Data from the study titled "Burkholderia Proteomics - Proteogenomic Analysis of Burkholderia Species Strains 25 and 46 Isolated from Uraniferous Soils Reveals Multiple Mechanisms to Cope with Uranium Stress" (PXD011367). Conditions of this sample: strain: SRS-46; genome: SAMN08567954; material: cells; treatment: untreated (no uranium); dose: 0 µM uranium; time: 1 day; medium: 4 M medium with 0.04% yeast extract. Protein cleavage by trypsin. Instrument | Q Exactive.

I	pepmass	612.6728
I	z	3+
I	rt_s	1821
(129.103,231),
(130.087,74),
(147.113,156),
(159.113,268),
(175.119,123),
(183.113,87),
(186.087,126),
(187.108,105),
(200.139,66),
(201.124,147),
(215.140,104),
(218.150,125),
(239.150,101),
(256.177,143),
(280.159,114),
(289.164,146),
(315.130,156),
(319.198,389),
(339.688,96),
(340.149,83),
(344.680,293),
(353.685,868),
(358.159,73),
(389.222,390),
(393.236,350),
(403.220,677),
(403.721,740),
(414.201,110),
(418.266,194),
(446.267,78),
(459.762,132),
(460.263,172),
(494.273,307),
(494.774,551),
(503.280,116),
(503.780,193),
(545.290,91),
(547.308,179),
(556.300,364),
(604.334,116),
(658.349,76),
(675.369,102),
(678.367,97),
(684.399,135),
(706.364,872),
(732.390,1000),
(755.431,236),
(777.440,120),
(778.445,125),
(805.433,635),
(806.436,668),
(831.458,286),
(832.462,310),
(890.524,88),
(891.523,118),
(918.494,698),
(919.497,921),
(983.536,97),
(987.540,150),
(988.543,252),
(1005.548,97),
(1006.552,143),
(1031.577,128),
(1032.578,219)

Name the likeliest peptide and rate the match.
VRHPSEVLSVGQEVTAK
Conf.: confident, 99%

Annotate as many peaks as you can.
{"y1": 147.113, "y2": 218.150, "y3": 319.198, "y4": 418.266, "y5": 547.308, "y6": 675.369, "y7": 732.390, "y8": 831.458, "y9": 918.494, "y10": 1031.577, "b2": 256.177, "b3": 393.236, "b5²⁺": 289.164, "b6": 706.364, "b6²⁺": 353.685, "b7": 805.433, "b7²⁺": 403.220, "b8²⁺": 459.762, "b9": 1005.548, "b9²⁺": 503.280, "y1-H2O": 129.103, "y1-NH3": 130.087, "y2-H2O": 200.139, "y2-NH3": 201.124, "b2-NH3": 239.150, "b5-H2O²⁺": 280.159, "b6-H2O²⁺": 344.680, "b9-H2O": 987.540, "b9-H2O²⁺": 494.273, "a6": 678.367, "a7": 777.440, "internal SV-CO": 159.113, "internal GQ": 186.087, "internal SV": 187.108, "internal GQE": 315.130, "internal VGQE": 414.201}

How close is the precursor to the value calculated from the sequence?
Against the calculated m/z of 612.6706, the error is +3.5 ppm.